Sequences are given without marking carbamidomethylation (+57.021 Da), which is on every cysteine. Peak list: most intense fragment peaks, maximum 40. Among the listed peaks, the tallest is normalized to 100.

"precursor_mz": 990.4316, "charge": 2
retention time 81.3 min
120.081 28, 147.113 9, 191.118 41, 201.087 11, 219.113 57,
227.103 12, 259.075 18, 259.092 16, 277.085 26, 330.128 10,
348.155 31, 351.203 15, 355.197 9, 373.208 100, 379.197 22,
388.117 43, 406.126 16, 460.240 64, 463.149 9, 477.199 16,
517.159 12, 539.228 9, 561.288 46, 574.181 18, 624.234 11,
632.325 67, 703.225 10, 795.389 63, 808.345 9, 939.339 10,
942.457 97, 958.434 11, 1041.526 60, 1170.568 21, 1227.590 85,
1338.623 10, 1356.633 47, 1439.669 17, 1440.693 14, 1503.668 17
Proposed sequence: FAEEM[Oxidation]EGEVFYATSPEK
Estimated probability: 0.99
Modified residues: oxidation on M5 | Chemical formula: C88H126N18O32S | Theoretical neutral mass: 1978.8506 Da | Precursor mass error: -1.0 ppm | Matched intensity: 92% | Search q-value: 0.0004 | Species: Homo sapiens | Measured neutral mass: 1978.849 Da
Labelled peaks:
120.081,immonium F
147.113,y_1
191.118,a_2
201.087,internal AE
219.113,b_2
227.103,internal PE
259.075,internal EM[Oxidation]-H2O
259.092,internal EE
277.085,internal EM[Oxidation]
330.128,internal AEE
348.155,b_3
355.197,y_3-H2O
373.208,y_3
388.117,internal EEM[Oxidation]-H2O
406.126,internal EEM[Oxidation]
460.240,y_4
463.149,internal EM[Oxidation]EG
477.199,b_4
561.288,y_5
624.234,b_5
632.325,y_6
795.389,y_7
808.345,y_14-NH3++
939.339,b_8
942.457,y_8
958.434,precursor-CH4SO++
1041.526,y_9
1170.568,y_10
1227.590,y_11
1338.623,y_12-H2O
1356.633,y_12
1439.669,y_13-CH4SO
1503.668,y_13

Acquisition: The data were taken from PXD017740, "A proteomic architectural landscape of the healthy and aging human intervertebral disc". The sample analysed here came from Homo sapiens. Experimental condition: material: intervertebral disc; extract: 4M guanidine hydrochloride extract, tryptic peptides; fraction: high pH reversed-phase fraction 2. Enzyme used for proteolysis: trypsin. Acquired on Orbitrap Fusion Lumos with HCD.